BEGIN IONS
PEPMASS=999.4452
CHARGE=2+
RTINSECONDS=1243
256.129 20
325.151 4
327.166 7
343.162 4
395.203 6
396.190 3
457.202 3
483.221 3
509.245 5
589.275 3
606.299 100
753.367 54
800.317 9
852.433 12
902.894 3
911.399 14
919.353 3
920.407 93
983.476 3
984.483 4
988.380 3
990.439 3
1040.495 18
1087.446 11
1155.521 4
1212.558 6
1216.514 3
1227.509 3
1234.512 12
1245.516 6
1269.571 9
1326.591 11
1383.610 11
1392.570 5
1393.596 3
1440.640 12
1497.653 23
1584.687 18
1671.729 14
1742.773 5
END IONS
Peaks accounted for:
| m/z | ion |
|---|---|
| 395.203 | y3 |
| 509.245 | y4 |
| 606.299 | y5 |
| 753.367 | y6 |
| 852.433 | y7 |
| 983.476 | y8 |
| 1040.495 | y9 |
| 1155.521 | y10 |
| 1212.558 | y11 |
| 1269.571 | y12 |
| 1326.591 | y13 |
| 1383.610 | y14 |
| 1440.640 | y15 |
| 1497.653 | y16 |
| 1584.687 | y17 |
| 1671.729 | y18 |
| 1742.773 | y19 |
| 920.407 | y20++ |
| 256.129 | b3 |
| 327.166 | b4 |
| 1245.516 | b16 |
| 1392.570 | b17 |
| 589.275 | y5-NH3 |
| 911.399 | y20-H2O++ |
| 396.190 | b5-H2O |
| 483.221 | b6-H2O |
| 1227.509 | b16-H2O |
| 990.439 | p-H2O++ |
| 343.162 | internal PASS |
| 457.202 | internal PASSGG |
| 984.483 | y8 isotope |
First choice: SAPASSGGGGGGDGMVFPNYGR (confidence 99%)
PTMs: none
Molecular formula: C83H124N26O30S
Calculated mass: 1996.8697 Da
Precursor mass error: +3.1 ppm
Cleavages seen: 18 of 21
Source protein: Uncharacterized protein (MXAN_7354, Q1CVW1)
Organism: Myxococcus xanthus
Order taken from the database: S1-A2, Y20-R22

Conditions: Sample organism: Myxococcus xanthus. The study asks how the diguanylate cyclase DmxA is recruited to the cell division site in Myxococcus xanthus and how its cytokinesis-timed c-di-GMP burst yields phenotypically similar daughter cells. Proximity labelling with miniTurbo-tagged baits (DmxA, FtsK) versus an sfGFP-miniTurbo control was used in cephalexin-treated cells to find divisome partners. Sample conditions: material: cells; treatment: biotin 100 µM and cephalexin 35 µg/ml; time: 4 h; medium: 1% CTT liquid medium; extract: streptavidin enrichment of biotinylated proteins, on-bead tryptic digest. Protease for the digest: trypsin. Peptides were fragmented with HCD and the spectra were recorded on Orbitrap Exploris 480.